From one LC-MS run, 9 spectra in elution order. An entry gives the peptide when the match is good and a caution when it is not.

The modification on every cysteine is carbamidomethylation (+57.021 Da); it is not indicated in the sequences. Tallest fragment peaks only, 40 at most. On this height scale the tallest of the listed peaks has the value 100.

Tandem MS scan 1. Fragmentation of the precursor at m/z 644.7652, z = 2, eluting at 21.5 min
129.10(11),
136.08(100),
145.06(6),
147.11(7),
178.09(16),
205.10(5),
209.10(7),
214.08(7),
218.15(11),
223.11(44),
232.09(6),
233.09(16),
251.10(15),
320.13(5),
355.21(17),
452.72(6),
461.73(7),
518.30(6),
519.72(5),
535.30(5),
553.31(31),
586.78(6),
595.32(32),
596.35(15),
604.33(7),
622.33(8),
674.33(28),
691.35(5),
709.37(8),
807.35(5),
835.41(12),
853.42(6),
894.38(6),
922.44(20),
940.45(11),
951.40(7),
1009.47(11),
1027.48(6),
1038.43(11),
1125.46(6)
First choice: YSSGSSS[+79.9663]PTHAK (95%)
What each peak is:
136.08,Y immonium
223.11,a2+
553.31,y5+
355.21,y3+
233.09,b2-H2O+
251.10,b2+
218.15,y2+
1038.43,y10+
129.10,y1-H2O+
940.45,y10-H3PO4+
709.37,y7-H3PO4+
622.33,y6-H3PO4+
951.40,y9+
147.11,y1+
209.10,internal HA
214.08,internal SSG-H2O
894.38,y8+
1027.48,y11-H3PO4+
145.06,internal SG
853.42,y9-H3PO4+
1125.46,y11+
232.09,internal SSG
320.13,b3-H2O+
807.35,y7+
519.72,y10++
535.30,y5-H2O+

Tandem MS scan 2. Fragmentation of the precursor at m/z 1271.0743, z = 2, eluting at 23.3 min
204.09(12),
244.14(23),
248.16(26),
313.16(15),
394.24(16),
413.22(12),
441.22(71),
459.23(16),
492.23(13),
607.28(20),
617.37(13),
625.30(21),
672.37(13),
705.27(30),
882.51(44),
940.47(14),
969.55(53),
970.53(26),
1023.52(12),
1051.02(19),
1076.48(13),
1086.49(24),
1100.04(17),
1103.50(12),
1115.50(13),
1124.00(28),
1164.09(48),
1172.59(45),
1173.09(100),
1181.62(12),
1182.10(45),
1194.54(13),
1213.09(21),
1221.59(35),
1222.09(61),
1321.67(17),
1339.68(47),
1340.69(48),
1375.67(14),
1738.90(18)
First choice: RSS[+79.9663]QPS[+79.9663]PTTVPASDSPPAKQDVK isolated at M+1 (25%); or RSS[+79.9663]QPSPTT[+79.9663]VPASDSPPAKQDVK isolated at M+1 (20%); or RSS[+79.9663]QPSPT[+79.9663]TVPASDSPPAKQDVK isolated at M+1 (15%); or RSSQPS[+79.9663]PTT[+79.9663]VPASDSPPAKQDVK isolated at M+1 (5%); or other (35%)
What each peak is for the leading candidate:
441.22,b4-H3PO4+
1222.09,parent-H3PO4++ 13C
969.55,y9+
1340.69,y13+ 13C
1339.68,y13+
882.51,y8+
1221.59,parent-H3PO4++
705.27,b6-H3PO4+
244.14,b2+
1321.67,y13-H2O+
394.24,internal PPAK
313.16,b3-H3PO4+
617.37,y5+
1103.50,b10-H3PO4+

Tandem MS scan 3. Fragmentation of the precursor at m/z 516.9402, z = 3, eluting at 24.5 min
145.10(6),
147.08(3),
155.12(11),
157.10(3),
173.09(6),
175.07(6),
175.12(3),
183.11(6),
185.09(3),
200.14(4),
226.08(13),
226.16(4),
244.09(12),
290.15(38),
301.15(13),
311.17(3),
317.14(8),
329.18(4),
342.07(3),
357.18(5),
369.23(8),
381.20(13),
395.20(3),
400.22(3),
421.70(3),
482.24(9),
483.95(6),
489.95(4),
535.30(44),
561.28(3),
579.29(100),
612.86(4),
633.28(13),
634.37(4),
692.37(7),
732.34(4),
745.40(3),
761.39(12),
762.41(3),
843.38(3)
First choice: none found

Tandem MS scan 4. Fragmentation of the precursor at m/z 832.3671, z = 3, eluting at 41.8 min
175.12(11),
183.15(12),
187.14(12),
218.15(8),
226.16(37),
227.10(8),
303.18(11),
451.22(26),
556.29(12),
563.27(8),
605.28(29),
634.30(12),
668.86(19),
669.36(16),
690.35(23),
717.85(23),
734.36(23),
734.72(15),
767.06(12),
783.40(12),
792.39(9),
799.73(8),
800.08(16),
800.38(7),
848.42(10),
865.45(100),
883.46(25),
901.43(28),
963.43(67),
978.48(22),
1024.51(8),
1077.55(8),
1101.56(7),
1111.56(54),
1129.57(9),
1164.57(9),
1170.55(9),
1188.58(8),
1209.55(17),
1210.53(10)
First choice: T[+79.9663]LQRS[+79.9663]LSDPKPLS[+79.9663]PTAEESAK (30%); or T[+79.9663]LQRSLS[+79.9663]DPKPLS[+79.9663]PTAEESAK (30%); or TLQRS[+79.9663]LS[+79.9663]DPKPLS[+79.9663]PTAEESAK (20%); or other (20%)
What each peak is for the leading candidate:
963.43,b8-H3PO4+
1111.56,y11-H3PO4+
226.16,internal PK
605.28,y11++
901.43,y9-H3PO4+
451.22,y9-H3PO4++
717.85,y13++
668.86,y13-H3PO4++
1209.55,y11+
634.30,y6+
556.29,y11-H3PO4++
563.27,y5+
218.15,y2+
1188.58,b10-H3PO4+

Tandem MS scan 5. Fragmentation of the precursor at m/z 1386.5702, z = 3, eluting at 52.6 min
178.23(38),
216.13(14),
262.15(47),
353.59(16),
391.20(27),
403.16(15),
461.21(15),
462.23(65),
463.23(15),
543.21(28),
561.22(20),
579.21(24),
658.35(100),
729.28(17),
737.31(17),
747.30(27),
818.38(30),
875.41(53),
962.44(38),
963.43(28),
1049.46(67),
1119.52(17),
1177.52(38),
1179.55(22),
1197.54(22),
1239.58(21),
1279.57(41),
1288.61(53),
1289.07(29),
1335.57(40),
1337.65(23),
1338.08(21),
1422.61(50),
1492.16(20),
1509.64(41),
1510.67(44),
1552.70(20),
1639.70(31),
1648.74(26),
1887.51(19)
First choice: TSSSS[+79.9663]EWPSEPSKGNSLDSDECSLSSGTQSSGCPVAESR isolated at M+1 (15%); or TSSS[+79.9663]SEWPSEPSKGNSLDSDECSLSSGTQSSGCPVAESR isolated at M+1 (10%); or T[+79.9663]SSSSEWPSEPSKGNSLDSDECSLSSGTQSSGCPVAESR isolated at M+1 (10%); or TSS[+79.9663]SSEWPSEPSKGNSLDSDECSLSSGTQSSGCPVAESR isolated at M+1 (10%); or other (55%)
What each peak is for the leading candidate:
658.35,y6+
1049.46,y10+
462.23,y4+
875.41,y8+
1422.61,y14+
262.15,y2+
1509.64,y15+
1335.57,y13+
1177.52,y11+
962.44,y9+
818.38,y7+
391.20,y3+
747.30,b7-H3PO4+
561.22,b6-H3PO4+

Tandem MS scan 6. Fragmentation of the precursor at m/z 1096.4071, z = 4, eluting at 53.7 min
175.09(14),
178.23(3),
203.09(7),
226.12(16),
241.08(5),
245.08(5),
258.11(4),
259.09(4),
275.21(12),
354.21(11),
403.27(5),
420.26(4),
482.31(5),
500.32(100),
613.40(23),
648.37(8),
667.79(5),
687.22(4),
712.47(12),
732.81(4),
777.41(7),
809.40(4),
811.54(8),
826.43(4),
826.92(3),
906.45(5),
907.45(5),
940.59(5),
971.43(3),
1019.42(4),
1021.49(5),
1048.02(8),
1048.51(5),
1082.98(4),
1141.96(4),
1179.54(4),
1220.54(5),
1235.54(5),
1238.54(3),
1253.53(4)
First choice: MAPPPKEVEEDS[+79.9663]EDEEMS[+79.9663]EDEDDS[+79.9663]S[+79.9663]GEEEVVIPQKK (40%); or other (60%)
What each peak is:
500.32,y4+
613.40,y5+
226.12,internal PQ
175.09,a2+
712.47,y6+
275.21,y2+
354.21,internal PQK
648.37,internal PPPKEV
811.54,y7+
203.09,b2+
245.08,internal ED
241.08,internal EE-H2O
403.27,y3+
482.31,y4-H2O+
259.09,internal EE
420.26,internal PPPK

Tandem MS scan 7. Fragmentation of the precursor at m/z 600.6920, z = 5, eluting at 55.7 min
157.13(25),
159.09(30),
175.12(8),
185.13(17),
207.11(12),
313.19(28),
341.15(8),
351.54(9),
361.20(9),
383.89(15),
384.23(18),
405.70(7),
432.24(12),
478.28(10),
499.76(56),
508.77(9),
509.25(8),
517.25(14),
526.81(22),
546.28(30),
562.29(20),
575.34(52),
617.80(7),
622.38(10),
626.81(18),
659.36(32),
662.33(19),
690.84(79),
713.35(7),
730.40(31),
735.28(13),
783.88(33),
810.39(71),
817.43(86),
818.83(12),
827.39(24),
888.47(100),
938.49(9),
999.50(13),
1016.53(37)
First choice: SHSDN[+0.9840]GT[+79.9663]DAFKEVPSPVPPPHVPPRPR isolated at M+1 (35%); or S[+79.9663]HSDNGTDAFKEVPSPVPPPHVPPRPR isolated at M+2 (15%); or other (50%)
What each peak is for the leading candidate:
575.34,y10++
526.81,y9++
384.23,y10+++ 13C
383.89,y10+++
735.28,b13++
622.38,y5+
478.28,y8++
351.54,y9+++
175.12,y1+

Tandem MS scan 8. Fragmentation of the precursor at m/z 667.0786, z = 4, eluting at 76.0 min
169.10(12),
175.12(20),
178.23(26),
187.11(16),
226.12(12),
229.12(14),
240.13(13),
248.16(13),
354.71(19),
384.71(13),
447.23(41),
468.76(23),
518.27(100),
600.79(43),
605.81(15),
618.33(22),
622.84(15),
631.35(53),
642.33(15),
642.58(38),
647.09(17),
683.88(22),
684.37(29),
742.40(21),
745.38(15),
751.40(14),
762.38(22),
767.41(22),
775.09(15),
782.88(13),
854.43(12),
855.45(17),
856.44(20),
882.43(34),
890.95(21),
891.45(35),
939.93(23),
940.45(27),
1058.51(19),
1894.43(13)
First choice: FPAAARPRS[+79.9663]PS[+79.9663]PISTLSHLAGSAGR isolated at M+1 (90%)
What each peak is:
518.27,y6+
631.35,y7+
600.79,b11-H3PO4++
447.23,y5+
642.58,parent-H3PO4++++ 13C
468.76,b9-H3PO4++
939.93,b17-H2O++
683.88,y14++
175.12,y1+
856.44,b16-H3PO4++
855.45,y9+
642.33,parent-H3PO4++++
384.71,y8++
240.13,internal PAA
169.10,internal PA

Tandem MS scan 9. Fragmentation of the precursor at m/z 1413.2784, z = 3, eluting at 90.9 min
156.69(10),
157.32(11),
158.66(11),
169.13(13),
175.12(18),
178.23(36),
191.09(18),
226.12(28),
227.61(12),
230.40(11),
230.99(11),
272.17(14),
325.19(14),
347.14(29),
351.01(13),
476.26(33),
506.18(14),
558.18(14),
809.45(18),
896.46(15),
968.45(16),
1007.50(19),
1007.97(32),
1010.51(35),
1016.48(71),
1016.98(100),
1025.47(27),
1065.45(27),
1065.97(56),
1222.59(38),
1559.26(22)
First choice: SMQFDDSIGVLQANSQGFT[+79.9663]PPGMDRSS[+79.9663]PDNSPVHGMLR isolated at M+2 (25%); or SMQFDDS[+79.9663]IGVLQANSQGFTPPGMDRSS[+79.9663]PDNSPVHGMLR isolated at M+2 (20%); or SMQFDDSIGVLQANS[+79.9663]QGFTPPGMDRSS[+79.9663]PDNSPVHGMLR isolated at M+2 (10%); or other (45%)
What each peak is for the leading candidate:
1016.98,y19-H3PO4++ 13C
1016.48,y19-H3PO4++
1222.59,y11+
1010.51,y9+
476.26,y4+
347.14,b3+
1065.45,y19++
175.12,y1+
191.09,a2+
809.45,y7+
896.46,y8+
506.18,internal QFDD

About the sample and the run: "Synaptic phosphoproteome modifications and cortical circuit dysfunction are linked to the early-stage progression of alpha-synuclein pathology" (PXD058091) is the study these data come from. Biological source: Mus musculus. Proteolysis: trypsin. Recorded with HCD fragmentation (instrument: Orbitrap Fusion Lumos).